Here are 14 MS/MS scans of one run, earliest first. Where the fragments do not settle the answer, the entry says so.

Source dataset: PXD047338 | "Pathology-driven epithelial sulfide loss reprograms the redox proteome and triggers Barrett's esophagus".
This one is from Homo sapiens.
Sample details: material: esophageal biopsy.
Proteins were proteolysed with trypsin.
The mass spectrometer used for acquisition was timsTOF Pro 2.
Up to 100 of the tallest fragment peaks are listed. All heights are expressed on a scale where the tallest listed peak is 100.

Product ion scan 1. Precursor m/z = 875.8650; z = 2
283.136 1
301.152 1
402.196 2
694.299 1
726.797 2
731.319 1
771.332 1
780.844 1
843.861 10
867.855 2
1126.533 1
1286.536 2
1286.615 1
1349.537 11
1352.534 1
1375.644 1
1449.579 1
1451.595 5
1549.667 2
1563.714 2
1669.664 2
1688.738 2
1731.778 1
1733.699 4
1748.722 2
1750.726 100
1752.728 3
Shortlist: {"NSVTPDM(+31.99)M(+15.99)EEMYKK": "15%", "NSVTPDM(+31.99)MEEM(+15.99)YKK": "10%", "NSVTPDMM(+31.99)EEM(+15.99)YKK": "10%"}
The peaks do not settle the modification site.
Identified fragments (best match): b3-H2O 283.136, b3 301.152, b4 402.196, y10 1349.537, y12 1549.667, parent 1750.726

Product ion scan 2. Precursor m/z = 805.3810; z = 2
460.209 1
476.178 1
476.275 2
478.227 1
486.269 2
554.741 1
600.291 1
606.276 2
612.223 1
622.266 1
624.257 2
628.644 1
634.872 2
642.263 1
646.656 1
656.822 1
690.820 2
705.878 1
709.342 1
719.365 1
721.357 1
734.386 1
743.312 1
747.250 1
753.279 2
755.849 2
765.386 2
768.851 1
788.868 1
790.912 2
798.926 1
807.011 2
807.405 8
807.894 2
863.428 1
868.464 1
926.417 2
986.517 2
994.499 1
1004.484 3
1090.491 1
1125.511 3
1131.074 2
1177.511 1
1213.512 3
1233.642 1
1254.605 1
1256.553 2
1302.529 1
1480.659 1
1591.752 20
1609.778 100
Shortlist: {"KVEQDPGLLQESSR + an aluminium ion in place of three protons (+23.958 Da) (site open)": "40%"}
Identified fragments: y4-H2O 460.209, y4 478.227, y10-NH3^2 554.741, y5 606.276, b5 624.257, b13-H2O^2 709.342, y6 719.365, y9 986.517, b9 1004.484, y10 1125.511, parent 1609.778

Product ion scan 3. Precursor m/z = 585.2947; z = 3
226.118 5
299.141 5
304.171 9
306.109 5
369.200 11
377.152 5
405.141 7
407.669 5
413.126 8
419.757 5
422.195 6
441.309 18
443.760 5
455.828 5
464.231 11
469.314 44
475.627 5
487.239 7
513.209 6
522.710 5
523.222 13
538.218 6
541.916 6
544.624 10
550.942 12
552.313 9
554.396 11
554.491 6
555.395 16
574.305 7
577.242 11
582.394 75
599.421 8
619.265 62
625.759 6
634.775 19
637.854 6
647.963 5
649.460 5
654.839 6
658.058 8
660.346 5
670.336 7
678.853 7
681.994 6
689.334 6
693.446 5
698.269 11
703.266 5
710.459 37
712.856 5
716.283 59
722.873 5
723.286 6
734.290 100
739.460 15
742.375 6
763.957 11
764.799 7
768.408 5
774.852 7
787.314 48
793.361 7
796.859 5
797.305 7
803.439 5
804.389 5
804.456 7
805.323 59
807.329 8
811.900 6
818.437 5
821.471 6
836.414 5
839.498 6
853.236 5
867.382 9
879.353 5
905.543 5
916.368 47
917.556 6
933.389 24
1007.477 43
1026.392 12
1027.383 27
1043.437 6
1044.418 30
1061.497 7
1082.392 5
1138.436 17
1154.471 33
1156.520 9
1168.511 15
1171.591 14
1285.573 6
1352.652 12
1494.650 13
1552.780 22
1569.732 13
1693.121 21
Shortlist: {"KIQVLQQ(-17.03)QADDAEER": "70%"}
Identified fragments: b4 469.314, y9^2 522.710, a5 554.396, b5 582.394, y5 619.265, y11-NH3^2 634.775, b6 710.459, y6-H2O 716.283, y6 734.290, y7-H2O 787.314, y14-H2O^2 804.389, b7-NH3 804.456, y7 805.323, y8-NH3 916.368, y8 933.389, y9-H2O 1026.392, y9-NH3 1027.383, y9 1044.418, y10-H2O 1154.471, y11 1285.573

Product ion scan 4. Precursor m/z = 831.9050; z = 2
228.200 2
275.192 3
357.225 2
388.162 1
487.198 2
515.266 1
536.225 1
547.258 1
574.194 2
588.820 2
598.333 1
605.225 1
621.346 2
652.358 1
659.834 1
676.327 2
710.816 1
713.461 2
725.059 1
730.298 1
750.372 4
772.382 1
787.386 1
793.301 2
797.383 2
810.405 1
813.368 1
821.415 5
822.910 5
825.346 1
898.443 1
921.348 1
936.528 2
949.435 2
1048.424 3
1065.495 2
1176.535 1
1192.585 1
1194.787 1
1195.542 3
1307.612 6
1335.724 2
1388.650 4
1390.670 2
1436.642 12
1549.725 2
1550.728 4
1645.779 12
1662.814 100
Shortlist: {"IIEIEDEAEKW(+31.99)QK": "65%"}
Identified fragments: int EIED 487.198, b5 598.333, y4 621.346, y5 750.372, y6 821.415, parent-H2O^2 822.910, y8 1065.495, y9-H2O 1176.535, y10 1307.612, b11 1388.650, y11 1436.642, y12 1549.725, y12+i 1550.728, parent 1662.814

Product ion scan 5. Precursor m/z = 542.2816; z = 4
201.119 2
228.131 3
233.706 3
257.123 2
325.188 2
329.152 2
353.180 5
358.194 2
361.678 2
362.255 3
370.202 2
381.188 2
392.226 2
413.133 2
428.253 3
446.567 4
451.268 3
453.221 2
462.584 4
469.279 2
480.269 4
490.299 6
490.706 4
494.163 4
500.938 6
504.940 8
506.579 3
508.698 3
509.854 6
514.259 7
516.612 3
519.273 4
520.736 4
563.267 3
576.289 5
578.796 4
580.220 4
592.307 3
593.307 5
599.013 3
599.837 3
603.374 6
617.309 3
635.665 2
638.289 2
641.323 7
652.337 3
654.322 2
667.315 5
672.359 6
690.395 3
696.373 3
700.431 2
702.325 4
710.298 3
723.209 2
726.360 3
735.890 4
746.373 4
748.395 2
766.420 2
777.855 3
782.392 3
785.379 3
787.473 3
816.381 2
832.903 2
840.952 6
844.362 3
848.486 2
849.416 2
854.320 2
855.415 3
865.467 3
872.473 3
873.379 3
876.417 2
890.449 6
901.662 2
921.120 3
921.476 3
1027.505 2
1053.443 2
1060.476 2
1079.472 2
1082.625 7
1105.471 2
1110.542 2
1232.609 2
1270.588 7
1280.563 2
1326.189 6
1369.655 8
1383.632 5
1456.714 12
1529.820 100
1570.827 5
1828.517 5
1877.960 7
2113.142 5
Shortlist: {"VQQLQISVDQHGDN(+0.98)LKNTK": "85%"}
Identified fragments: b2 228.131, b4-H2O 451.268, b4 469.279, y4 490.299, y9^2 514.259, y5 603.374, y14^2 785.379, y15^2 849.416, y8 890.449, y9 1027.505, y11 1270.588, y12 1369.655

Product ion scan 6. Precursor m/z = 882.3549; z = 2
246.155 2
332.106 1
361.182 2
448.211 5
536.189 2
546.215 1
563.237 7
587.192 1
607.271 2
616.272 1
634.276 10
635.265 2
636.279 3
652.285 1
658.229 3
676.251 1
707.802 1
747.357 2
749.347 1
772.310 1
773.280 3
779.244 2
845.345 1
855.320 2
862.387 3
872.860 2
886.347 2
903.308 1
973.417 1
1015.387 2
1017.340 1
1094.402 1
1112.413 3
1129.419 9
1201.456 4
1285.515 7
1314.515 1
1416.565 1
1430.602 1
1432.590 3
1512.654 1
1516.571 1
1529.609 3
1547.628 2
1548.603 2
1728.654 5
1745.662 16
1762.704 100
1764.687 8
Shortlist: {"SEDFGVNEDLADSDAR plus an aluminium ion in place of three protons (+23.958 Da), site not determined": "90%"}
Identified fragments: y2 246.155, b3 332.106, y3 361.182, y4 448.211, b5 536.189, y5-NH3 546.215, y5 563.237, a6 607.271, y6-H2O 616.272, y6 634.276, b6 635.265, y13-H2O^2 707.802, y7 747.357, y8 886.347, y9 1015.387, b9 1017.340, b10-H2O 1112.413, y10 1129.419, b11 1201.456, y12 1285.515, y13 1432.590, y14-H2O 1529.609, y14 1547.628

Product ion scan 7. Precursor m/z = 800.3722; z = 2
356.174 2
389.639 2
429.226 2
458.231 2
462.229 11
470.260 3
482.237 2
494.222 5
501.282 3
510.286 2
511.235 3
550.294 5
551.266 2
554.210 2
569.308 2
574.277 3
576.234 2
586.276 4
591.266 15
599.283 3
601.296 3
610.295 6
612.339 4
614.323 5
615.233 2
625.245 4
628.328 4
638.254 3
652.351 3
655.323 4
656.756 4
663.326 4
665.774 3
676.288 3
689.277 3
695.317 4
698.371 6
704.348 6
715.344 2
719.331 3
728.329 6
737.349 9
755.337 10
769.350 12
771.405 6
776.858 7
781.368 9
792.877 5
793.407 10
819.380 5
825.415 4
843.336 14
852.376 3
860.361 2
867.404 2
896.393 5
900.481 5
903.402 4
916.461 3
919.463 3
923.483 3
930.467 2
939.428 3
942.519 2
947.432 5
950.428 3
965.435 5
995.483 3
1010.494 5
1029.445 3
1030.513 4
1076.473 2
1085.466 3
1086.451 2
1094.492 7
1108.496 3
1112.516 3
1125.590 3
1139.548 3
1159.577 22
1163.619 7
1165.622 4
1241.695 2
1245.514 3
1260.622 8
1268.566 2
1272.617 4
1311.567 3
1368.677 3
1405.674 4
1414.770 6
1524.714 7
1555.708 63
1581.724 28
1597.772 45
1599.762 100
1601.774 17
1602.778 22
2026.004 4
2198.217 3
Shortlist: {"ILGADTSVDLEETGR and an aluminium ion in place of three protons (+23.958 Da), position not fixed by the fragments": "40%"}
Identified fragments: y4 462.229, b5 470.260, y5 591.266, y6 704.348, y7 843.336, b9 896.393, y9 1029.445, y11 1245.514

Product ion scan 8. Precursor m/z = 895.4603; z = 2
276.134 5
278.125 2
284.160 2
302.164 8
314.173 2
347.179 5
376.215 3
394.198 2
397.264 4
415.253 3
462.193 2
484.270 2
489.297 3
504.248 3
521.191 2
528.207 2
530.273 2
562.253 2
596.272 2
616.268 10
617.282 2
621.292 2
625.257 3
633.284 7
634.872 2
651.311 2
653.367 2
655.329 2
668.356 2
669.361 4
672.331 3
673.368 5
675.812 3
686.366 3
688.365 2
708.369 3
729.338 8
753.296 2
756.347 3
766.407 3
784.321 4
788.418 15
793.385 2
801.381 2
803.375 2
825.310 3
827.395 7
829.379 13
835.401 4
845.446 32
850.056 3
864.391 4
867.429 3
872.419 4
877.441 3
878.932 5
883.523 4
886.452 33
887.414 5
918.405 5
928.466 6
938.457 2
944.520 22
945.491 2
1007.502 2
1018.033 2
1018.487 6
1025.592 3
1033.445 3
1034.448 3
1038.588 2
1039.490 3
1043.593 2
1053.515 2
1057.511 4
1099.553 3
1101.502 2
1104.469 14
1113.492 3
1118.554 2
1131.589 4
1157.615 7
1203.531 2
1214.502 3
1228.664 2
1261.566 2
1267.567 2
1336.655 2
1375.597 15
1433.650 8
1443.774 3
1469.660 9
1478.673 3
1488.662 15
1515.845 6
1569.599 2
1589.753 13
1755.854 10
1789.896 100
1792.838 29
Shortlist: {"QFASQANVVGPW(+15.99)IQTK": "65%", "QFASQANVVGP(+15.99)WIQTK": "10%"}
The peaks do not settle the modification site.
Identified fragments (best match): b2 276.134, y3 376.215, y4 489.297, b5 562.253, b6-NH3 616.268, y5-H2O 673.368, b7-H2O 729.338, y6 788.418, b8-NH3 829.379, y7 845.446, parent-H2O^2 886.452, b9-NH3 928.466, y8 944.520, b9 945.491, y9-H2O 1025.592, y9 1043.593, b11 1099.553, y10 1157.615, y11 1228.664, y13 1443.774

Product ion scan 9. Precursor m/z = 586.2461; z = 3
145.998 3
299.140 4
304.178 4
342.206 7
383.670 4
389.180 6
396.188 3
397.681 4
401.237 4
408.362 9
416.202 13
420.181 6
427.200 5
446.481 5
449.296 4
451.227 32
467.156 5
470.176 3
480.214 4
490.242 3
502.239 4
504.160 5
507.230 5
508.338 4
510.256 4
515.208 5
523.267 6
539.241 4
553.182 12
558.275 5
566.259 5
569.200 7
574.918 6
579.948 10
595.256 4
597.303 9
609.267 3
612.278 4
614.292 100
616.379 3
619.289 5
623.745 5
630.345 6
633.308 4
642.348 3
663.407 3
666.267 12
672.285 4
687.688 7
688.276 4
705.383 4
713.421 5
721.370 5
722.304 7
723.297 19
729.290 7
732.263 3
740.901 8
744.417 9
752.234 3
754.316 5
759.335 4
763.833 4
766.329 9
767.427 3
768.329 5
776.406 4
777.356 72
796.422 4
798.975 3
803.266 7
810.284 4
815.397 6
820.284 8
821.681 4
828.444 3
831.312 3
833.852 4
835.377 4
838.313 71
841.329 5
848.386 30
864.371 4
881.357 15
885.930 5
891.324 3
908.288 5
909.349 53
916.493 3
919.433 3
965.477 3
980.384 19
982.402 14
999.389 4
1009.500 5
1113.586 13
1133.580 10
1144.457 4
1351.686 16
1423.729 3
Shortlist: {"AAGDVDIGDAAYYFER + an aluminium ion in place of three protons (+23.958 Da) (site open)": "90%"}
Identified fragments: y4-NH3^2 299.140, y5^2 389.180, b5-H2O 396.188, y3 451.227, b6 553.182, y4 614.292, b7 666.267, y11^2 672.285, b8 723.297, y5-H2O 759.335, y5 777.356, b9 838.313, y6 848.386, a10 881.357, b10 909.349, y7 919.433, b11 980.384

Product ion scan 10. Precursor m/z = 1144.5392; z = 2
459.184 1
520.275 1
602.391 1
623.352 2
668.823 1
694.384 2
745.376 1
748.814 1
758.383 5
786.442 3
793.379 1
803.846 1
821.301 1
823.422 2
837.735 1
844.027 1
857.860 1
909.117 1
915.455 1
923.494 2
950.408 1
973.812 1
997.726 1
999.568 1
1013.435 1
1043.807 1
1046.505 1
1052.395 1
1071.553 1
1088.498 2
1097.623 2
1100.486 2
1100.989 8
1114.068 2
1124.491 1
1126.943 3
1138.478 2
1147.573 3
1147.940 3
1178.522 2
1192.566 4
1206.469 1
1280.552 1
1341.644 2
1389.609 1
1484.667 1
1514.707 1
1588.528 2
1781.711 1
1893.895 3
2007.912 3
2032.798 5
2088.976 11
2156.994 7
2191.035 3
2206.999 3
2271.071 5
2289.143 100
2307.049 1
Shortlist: no reliable match

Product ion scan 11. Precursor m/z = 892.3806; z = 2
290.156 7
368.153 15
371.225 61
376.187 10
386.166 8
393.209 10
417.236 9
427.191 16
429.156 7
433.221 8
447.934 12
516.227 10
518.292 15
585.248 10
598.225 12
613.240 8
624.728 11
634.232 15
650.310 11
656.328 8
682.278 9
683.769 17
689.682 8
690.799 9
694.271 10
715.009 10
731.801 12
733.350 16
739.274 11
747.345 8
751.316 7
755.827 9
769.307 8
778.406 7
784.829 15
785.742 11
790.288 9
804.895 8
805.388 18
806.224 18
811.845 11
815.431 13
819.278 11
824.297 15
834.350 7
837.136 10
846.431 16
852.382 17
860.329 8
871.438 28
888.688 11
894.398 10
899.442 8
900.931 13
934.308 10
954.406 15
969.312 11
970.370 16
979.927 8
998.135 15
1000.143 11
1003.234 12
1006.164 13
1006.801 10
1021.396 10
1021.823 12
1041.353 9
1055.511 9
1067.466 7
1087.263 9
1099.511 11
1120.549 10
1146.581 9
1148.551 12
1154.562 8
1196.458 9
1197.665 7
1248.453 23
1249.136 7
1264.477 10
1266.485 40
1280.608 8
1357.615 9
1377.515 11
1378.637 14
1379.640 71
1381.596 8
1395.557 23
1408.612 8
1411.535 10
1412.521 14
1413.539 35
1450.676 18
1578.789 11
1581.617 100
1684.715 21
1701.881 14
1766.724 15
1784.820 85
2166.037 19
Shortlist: {"SSASAPDVDDPEAFPALA plus an aluminium ion in place of three protons (+23.958 Da), site not determined": "40%"}
Identified fragments: y4 371.225, b5-H2O 386.166, y5 518.292, y8 815.431, y9 954.406, b10 969.312, b13-H2O 1248.453, b13 1266.485, b14 1413.539, b16 1581.617

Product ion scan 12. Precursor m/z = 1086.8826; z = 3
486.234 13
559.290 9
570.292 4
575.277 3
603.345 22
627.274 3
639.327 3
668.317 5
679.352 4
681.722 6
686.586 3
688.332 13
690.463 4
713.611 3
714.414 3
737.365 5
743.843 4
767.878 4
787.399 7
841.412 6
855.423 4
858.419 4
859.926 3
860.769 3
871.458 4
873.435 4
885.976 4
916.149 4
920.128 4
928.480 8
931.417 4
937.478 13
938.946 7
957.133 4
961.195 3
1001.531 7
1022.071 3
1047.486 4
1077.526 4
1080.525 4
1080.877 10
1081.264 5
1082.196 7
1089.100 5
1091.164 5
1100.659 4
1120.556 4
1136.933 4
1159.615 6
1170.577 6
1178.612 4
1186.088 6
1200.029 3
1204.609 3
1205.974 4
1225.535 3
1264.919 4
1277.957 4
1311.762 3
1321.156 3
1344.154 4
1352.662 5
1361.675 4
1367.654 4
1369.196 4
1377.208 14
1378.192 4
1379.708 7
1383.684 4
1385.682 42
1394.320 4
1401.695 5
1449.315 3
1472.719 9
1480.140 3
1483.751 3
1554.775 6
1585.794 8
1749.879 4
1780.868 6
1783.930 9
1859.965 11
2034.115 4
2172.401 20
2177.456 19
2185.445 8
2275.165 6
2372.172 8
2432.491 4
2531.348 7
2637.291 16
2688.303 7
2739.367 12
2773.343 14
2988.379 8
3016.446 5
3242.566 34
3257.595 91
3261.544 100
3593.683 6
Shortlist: no reliable match

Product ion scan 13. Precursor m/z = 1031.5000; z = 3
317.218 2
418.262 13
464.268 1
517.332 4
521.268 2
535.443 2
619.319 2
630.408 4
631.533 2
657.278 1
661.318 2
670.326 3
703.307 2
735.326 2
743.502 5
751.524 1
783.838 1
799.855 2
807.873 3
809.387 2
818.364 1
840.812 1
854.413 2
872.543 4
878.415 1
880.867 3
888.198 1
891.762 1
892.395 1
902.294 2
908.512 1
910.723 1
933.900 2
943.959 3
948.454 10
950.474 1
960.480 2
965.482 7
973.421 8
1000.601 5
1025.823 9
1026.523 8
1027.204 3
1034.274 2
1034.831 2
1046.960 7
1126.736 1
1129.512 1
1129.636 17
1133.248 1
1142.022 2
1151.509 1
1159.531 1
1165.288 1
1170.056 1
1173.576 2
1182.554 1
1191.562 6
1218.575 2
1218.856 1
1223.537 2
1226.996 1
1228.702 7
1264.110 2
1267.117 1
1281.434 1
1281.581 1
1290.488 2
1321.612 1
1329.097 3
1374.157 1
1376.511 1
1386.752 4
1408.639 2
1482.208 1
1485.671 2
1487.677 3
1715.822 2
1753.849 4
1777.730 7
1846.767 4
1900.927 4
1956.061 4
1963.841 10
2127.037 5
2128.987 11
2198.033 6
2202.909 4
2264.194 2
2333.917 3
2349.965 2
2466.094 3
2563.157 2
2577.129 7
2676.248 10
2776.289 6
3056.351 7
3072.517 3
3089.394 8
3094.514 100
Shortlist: {"QFAPIHAEAPEFM(+15.99)EM(+31.99)SVEQEILVTGIK": "90%"}
Identified fragments: y3 317.218, y4 418.262, y5 517.332, int PIHAEA 619.319, y6 630.408, b12-NH3^2 661.318, y7 743.502, b14^2 807.873, y8 872.543, b15-NH3^2 880.867, b9-NH3 948.454, b9 965.482, b17-H2O^2 973.421, y9 1000.601, parent-NH3^3 1025.823, b18^2 1046.960, y10 1129.636, b11-H2O 1173.576, b11 1191.562, b21-NH3^2 1223.537, y11 1228.702, b12-NH3 1321.612, b23-H2O^2 1329.097, b25-NH3^2 1408.639, b13 1485.671, b15 1777.730, b16-H2O 1846.767, b17 1963.841, b19-H2O 2202.909, b20 2349.965, b24 2776.289

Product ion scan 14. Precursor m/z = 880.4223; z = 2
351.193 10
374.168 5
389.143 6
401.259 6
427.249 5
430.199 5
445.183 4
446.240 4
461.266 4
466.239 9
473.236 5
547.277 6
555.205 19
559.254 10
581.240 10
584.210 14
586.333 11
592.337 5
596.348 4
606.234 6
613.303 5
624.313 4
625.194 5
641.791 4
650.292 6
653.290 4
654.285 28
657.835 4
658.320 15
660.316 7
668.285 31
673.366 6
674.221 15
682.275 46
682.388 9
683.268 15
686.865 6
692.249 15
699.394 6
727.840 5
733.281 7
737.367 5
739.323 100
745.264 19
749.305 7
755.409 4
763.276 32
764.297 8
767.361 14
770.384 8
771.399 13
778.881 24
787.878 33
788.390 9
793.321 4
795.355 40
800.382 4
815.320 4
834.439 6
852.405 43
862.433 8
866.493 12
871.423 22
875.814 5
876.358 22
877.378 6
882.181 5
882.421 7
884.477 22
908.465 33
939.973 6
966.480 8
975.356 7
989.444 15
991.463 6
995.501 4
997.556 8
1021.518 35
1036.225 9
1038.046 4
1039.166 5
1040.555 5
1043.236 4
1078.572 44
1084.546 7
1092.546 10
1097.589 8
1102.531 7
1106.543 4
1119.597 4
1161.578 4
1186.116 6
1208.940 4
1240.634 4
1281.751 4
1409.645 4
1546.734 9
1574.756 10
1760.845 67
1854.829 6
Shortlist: {"GQPFEVLIIASDDGFK with an aluminium ion in place of three protons (+23.958 Da) (unlocalised)": "90%"}
Identified fragments: y3 351.193, int PFE 374.168, b4 430.199, int PFEV 473.236, b5 559.254, b6 658.320, y6-H2O 674.221, y6 692.249, y7-H2O 745.264, y7 763.276, b7 771.399, y14-H2O^2 778.881, y14^2 787.878, parent-H2O^2 871.423, y8 876.358, b8 884.477, y9 989.444, b9 997.556, y10 1102.531, b13 1409.645, y14 1574.756